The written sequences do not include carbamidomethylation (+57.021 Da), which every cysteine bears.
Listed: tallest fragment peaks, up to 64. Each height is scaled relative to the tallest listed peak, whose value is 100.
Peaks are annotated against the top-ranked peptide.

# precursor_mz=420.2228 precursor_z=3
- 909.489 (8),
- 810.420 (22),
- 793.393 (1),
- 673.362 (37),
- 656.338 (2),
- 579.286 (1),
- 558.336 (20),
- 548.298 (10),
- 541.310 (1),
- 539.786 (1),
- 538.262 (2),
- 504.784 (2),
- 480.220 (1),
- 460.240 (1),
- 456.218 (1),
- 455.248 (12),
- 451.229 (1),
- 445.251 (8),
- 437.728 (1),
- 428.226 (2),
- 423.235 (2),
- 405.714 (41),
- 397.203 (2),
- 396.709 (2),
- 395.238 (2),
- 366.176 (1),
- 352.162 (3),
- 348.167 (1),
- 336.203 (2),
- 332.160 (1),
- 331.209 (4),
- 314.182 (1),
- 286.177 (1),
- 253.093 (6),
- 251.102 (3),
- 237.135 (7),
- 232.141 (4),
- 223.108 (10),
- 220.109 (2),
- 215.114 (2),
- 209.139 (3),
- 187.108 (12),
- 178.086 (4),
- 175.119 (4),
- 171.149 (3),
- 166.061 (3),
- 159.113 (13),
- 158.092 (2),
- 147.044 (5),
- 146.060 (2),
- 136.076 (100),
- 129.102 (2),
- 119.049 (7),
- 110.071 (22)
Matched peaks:
- 110.071: Imm-H
- 136.076: Imm-Y
- 158.092: y1-17
- 159.113: int SV-28
- 175.119: y1
- 187.108: int SV
- 209.139: int VH-28
- 215.114: y2-17
- 223.108: a2
- 232.141: y2
- 237.135: int VH
- 251.102: b2
- 253.093: int HD
- 286.177: int SVV
- 314.182: y3-17
- 331.209: y3
- 332.160: b3-18
- 336.203: int VVH
- 352.162: int VHD
- 366.176: int HDL
- 396.709: y7-18^2+
- 397.203: y7-17^2+
- 405.714: y7^2+
- 423.235: int SVVH
- 428.226: y4-17
- 445.251: y4
- 451.229: int VVHD
- 455.248: y8^2+
- 456.218: b8-17^2+
- 480.220: int HDLN
- 504.784: y9^2+
- 539.786: y10-17^2+
- 541.310: y5-17
- 548.298: y10^2+
- 558.336: y5
- 656.338: y6-17
- 673.362: y6
- 793.393: y7-17
- 810.420: y7
- 909.489: y8
Ranking:
* YSVVHDLNVGR 0.99
Precursor mass error: -0.0 ppm; Share of listed intensity explained: 91%; Bonds covered: 10 of 10; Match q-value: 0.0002; Residues whose order the peaks leave open: none

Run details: Cleavage enzyme: trypsin. Fragmentation was carried out by HCD, with Orbitrap Exploris 480 as the instrument.